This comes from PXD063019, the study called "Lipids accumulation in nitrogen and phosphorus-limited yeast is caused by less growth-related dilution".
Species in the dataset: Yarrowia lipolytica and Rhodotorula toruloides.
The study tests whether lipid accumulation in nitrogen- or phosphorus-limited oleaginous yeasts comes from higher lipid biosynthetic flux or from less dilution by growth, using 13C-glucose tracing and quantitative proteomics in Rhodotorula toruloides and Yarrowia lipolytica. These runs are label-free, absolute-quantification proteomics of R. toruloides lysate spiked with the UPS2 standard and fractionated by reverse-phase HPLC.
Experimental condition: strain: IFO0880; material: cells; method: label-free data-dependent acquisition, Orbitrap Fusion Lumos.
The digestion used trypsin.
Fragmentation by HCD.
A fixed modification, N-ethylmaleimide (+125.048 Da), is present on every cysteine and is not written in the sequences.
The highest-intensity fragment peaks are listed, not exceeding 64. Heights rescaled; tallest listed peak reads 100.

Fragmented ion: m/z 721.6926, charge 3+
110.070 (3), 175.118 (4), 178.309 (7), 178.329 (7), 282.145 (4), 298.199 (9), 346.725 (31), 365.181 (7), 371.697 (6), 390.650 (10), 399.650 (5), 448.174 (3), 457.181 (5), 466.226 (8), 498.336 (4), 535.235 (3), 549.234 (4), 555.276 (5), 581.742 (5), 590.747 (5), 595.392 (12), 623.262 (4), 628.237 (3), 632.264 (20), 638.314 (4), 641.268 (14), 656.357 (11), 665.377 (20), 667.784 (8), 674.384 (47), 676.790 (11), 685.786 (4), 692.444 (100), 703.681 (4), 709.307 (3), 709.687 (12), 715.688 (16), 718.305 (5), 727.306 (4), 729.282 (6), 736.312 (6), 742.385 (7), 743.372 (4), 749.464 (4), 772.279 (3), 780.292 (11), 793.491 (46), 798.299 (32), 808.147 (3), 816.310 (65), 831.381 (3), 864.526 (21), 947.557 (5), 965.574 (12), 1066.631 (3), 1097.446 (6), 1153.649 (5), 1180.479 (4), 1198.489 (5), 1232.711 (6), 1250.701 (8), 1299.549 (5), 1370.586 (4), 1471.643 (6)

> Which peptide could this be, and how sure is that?
HN[+0.9840]GGSSSTSPPSTTATPPPLLR, probability 90%

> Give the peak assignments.
- 110.07: H immonium
- 175.12: y1
- 282.15: internal SPP
- 298.20: y5^2+
- 346.73: y6^2+
- 399.65: b9-H2O^2+
- 448.17: b10-H2O^2+
- 457.18: b10^2+
- 498.34: y4
- 549.23: b12^2+
- 555.28: internal PPSTTA
- 590.75: b13-H2O^2+
- 595.39: y5
- 628.24: b7
- 641.27: b14-H2O^2+
- 665.38: y13-H2O^2+
- 674.38: y13^2+
- 676.79: b15-H2O^2+
- 685.79: b15^2+
- 692.44: y6
- 715.69: p-H2O^3+
- 727.31: b16-H2O^2+
- 729.28: b8
- 736.31: b16^2+
- 793.49: y7
- 798.30: b9-H2O
- 816.31: b9
- 864.53: y8
- 947.56: y9-H2O
- 965.57: y9
- 1066.63: y10
- 1097.45: b12
- 1153.65: y11
- 1180.48: b13-H2O
- 1198.49: b13
- 1232.71: y12-H2O
- 1250.70: y12
- 1299.55: b14
- 1370.59: b15
- 1471.64: b16

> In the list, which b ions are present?
b7, b8, b9, b10, b12, b13, b14, b15 and b16.

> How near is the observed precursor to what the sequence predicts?
The expected m/z is 721.6941, making the error -2.0 ppm.

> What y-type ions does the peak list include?
y1, y4, y5, y6, y7, y8, y9, y10, y11, y12 and y13.

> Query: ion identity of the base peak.
Identity of m/z 692.444: y6 - the last 6 residues (PPPLLR), charge 1+.